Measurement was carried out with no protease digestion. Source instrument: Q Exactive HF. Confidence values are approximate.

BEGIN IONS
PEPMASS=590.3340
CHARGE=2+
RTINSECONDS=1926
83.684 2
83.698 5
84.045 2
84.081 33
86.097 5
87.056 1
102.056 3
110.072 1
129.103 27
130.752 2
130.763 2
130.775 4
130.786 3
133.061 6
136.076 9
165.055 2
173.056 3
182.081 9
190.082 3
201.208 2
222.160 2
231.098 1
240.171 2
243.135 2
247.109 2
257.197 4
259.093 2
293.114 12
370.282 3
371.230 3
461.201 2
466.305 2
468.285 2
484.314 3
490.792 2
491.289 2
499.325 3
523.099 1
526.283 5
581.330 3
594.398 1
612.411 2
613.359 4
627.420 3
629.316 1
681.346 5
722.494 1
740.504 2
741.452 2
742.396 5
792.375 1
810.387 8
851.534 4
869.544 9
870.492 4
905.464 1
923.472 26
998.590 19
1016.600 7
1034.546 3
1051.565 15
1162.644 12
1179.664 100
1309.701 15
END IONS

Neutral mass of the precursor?
A neutral mass of 1178.653 Da follows from (m/z − 1.00728) × 2.

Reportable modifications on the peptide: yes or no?
The answer is no.

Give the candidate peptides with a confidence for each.
KKIEKLEEY
Estimated confidence: very strong, 99%

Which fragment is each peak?
| m/z | ion |
|---|---|
| 84.045 | Imm-E-H2O |
| 84.081 | Imm-K-NH3 |
| 86.097 | Imm-L/I |
| 102.056 | Imm-E |
| 136.076 | Imm-Y |
| 182.081 | y1 |
| 240.171 | b2-NH3 |
| 257.197 | b2 |
| 293.114 | y2-H2O |
| 370.282 | b3 |
| 371.230 | internal-KIE |
| 484.314 | internal-IEKL |
| 490.792 | b8-H2O++ |
| 491.289 | b8-NH3++ |
| 499.325 | b4 |
| 526.283 | y8++ |
| 581.330 | precursor-H2O++ |
| 627.420 | b5 |
| 681.346 | y5 |
| 722.494 | b6-H2O |
| 740.504 | b6 |
| 792.375 | y6-H2O |
| 810.387 | y6 |
| 851.534 | b7-H2O |
| 869.544 | b7 |
| 905.464 | y7-H2O |
| 923.472 | y7 |
| 998.590 | b8 |
| 1034.546 | y8-NH3 |
| 1051.565 | y8 |
| 1179.664 | precursor |